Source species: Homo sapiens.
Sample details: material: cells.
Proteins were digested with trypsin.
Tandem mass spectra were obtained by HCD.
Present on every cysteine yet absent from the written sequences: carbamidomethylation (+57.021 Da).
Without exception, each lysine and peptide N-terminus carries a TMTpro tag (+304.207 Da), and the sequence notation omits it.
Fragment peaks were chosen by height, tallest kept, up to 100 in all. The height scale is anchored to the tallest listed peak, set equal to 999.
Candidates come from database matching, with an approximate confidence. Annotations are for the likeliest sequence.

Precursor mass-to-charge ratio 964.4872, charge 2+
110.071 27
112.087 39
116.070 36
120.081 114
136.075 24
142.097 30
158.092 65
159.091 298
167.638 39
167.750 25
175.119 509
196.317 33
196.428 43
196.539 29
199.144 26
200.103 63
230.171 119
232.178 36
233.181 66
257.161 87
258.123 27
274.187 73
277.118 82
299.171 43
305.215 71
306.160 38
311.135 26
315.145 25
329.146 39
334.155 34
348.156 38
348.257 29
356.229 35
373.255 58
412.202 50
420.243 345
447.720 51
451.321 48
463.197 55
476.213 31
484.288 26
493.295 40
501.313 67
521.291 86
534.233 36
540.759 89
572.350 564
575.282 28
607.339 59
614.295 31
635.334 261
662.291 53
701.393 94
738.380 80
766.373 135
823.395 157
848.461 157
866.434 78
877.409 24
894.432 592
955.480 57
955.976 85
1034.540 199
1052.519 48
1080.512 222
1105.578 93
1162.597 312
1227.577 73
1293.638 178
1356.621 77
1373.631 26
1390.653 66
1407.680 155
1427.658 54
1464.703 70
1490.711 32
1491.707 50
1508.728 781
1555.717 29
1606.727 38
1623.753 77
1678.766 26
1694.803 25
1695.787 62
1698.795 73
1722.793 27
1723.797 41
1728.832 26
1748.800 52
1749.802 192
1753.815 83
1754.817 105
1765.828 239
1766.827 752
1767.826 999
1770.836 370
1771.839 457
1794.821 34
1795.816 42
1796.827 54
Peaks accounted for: {"y13": 1508.728, "b6": 894.432, "y5": 572.350, "y1": 175.119, "b1": 420.243, "y10": 1162.597, "immonium W": 159.091, "b3": 635.334, "b7": 1080.512, "y8": 1034.540, "y11": 1293.638, "b5": 823.395, "y7": 848.461, "y12": 1407.680, "b4": 766.373, "immonium F": 120.081, "y6": 701.393, "y9": 1105.578, "y2-NH3": 257.161, "b2": 521.291, "precursor-NH3^2": 955.976, "int(FE)": 277.118, "a4": 738.380, "a6": 866.434, "b9": 1356.621, "y2": 274.187, "b8": 1227.577, "whole tag": 305.215, "y4": 501.313, "y12-NH3": 1390.653, "y1-NH3": 158.092, "int(AQ)": 200.103, "a3": 607.339, "y3": 373.255, "precursor-H2O^2": 955.480, "int(WFE)": 463.197, "b10": 1427.658, "y13-NH3": 1491.707, "a7": 1052.519, "int(AQV)": 299.171, "a2": 493.295, "int(EAQ)": 329.146, "immonium R-NH3": 112.087, "int(WF-CO)": 306.160, "int(FEA)": 348.156, "int(AWFE)": 534.233, "y3-NH3": 356.229, "int(WF)": 334.155, "y13-H2O": 1490.711, "int(FEAQ)": 476.213, "b11": 1555.717, "int(AW)": 258.123, "y4-NH3": 484.288, "int(VV)": 199.144, "int(EAQ-H2O)": 311.135, "int(GAW)": 315.145, "b6-NH3": 877.409}
Leading candidate: DTNMGAWFEAQVVR, probability 0.99
Chemical formula: C79[13C]7H131N21[15N]2O25S; Error: +0.8 ppm; Share of listed intensity explained: 60%; Bonds covered: 13 of 13; Source protein: E3 ubiquitin-protein ligase UHRF1 (UHRF1, Q96T88); Residues: 145-158; Species: Homo sapiens; Measured neutral mass: 1926.960 Da